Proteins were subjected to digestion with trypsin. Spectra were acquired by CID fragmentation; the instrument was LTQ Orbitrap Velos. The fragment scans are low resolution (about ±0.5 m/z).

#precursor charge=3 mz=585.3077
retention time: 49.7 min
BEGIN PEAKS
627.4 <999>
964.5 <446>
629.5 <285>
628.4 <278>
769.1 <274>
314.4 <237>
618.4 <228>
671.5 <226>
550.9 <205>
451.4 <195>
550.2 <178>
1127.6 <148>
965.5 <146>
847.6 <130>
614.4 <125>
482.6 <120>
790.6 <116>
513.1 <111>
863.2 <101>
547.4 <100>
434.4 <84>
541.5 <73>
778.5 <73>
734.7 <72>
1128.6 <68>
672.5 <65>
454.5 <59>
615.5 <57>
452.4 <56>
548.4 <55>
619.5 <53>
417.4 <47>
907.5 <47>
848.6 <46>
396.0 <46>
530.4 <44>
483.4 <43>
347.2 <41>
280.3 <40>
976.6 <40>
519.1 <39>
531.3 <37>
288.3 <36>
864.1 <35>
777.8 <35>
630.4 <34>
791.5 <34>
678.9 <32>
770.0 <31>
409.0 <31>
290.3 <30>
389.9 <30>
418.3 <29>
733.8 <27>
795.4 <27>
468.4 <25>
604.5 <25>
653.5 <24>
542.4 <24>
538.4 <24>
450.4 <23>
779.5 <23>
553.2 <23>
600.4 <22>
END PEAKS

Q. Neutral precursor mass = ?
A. Neutral mass: 1752.901 Da; formula: (m/z − 1.00728) × 3.

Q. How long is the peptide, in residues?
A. 12 residues.

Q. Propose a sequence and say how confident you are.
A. [iTRAQ8plex]-ELAC[Carbamidomethyl]EGYPIELR
How sure: 0.99

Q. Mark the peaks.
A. 627.4 y5 | 964.5 b6 | 628.4 y5 13C | 314.4 y5 2+ | 618.4 b3 | 1127.6 b7 | 965.5 b6 13C | 847.6 y7 | 482.6 b6 2+ | 790.6 y6 or b11 2+ | 547.4 b2 | 434.4 b1 | 778.5 b4 | 1128.6 b7 13C | 619.5 b3 13C | 417.4 y3 | 907.5 b5 | 848.6 y7 13C | 396.0 y6 2+ | 530.4 y4 | 976.6 y8 | 288.3 y2 | 779.5 b4 13C | 600.4 b3-H2O